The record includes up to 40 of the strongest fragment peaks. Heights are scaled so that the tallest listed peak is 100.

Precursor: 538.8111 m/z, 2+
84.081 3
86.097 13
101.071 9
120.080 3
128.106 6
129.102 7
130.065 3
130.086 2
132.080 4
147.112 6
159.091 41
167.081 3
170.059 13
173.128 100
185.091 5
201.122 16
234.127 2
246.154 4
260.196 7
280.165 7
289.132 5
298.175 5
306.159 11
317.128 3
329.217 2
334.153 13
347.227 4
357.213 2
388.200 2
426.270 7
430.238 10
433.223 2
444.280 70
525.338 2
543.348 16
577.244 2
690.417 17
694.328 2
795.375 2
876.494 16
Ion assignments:
147.11  y1
260.20  y2
347.23  y3
444.28  y4
543.35  y5
690.42  y6
876.49  y7
201.12  b2
129.10  y1-H2O
130.09  y1-NH3
329.22  y3-H2O
426.27  y4-H2O
525.34  y5-H2O
430.24  y7-NH3++
173.13  a2
167.08  PS-H2O internal
185.09  PS internal
280.17  PSI-H2O internal
298.18  PSI internal
306.16  WF-CO internal
334.15  WF internal
433.22  VWF internal
84.08  Imm-K-NH3
86.10  Imm-L/I
120.08  Imm-F
159.09  Imm-W
Best hit: TVWFVPSIK (prob. 99%)
Mods: none; Elemental formula: C54H81N11O12; Monoisotopic mass: 1075.6066 Da; Precursor mass error: +1.0 ppm; Measured neutral mass: 1075.608 Da; Stretches of unproven order: T1-V2

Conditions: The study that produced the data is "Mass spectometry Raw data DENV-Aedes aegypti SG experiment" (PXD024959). The study's record names Aedes aegypti and Dengue virus. Protease used: trypsin.